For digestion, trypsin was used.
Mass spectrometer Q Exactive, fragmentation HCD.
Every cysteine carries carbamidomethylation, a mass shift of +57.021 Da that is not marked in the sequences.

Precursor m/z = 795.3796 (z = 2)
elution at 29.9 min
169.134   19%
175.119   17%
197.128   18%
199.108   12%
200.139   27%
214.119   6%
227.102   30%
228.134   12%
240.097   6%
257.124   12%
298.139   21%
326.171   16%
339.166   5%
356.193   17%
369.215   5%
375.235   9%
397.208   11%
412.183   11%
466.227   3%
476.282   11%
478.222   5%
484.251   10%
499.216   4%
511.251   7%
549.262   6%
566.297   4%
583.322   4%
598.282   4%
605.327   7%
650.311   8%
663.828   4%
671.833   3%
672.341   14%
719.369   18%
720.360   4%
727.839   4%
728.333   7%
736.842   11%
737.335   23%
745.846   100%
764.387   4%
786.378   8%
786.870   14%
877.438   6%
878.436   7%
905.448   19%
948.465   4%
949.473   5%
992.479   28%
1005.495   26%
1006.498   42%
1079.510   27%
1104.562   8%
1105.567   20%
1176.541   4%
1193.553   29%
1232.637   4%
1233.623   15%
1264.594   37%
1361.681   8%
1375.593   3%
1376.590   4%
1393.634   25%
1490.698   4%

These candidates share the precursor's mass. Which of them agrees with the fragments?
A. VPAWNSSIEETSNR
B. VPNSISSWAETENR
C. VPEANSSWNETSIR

Answer: C

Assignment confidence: high
Fragment ions:
| m/z | ion |
|---|---|
| 175.119 | y1 |
| 375.235 | y3 |
| 476.282 | y4 |
| 605.327 | y5 |
| 719.369 | y6 |
| 905.448 | y7 |
| 992.479 | y8 |
| 1079.510 | y9 |
| 1193.553 | y10 |
| 1264.594 | y11 |
| 1393.634 | y12 |
| 1490.698 | y13 |
| 745.846 | y13²⁺ |
| 197.128 | b2 |
| 326.171 | b3 |
| 397.208 | b4 |
| 511.251 | b5 |
| 598.282 | b6 |
| 736.842 | y13-H2O²⁺ |
| 737.335 | y13-NH3²⁺ |
| 169.134 | a2 |
| 369.215 | a4 |
| 786.378 | parent-H2O²⁺ |
| 786.870 | parent-NH3²⁺ |
| 199.108 | internal-PE-CO |
| 227.102 | internal-PE |
| 298.139 | internal-PEA |
| 412.183 | internal-PEAN |
| 499.216 | internal-PEANS |
Likely also present: NIQQVGANLTATSDR/2 at m/z 794.41, with b2 228.134, b3 356.193, y4 478.222, b4 484.251, y5 549.262, b5 583.322, y6 650.311, y8 877.438, y10 1005.495, y11 1104.562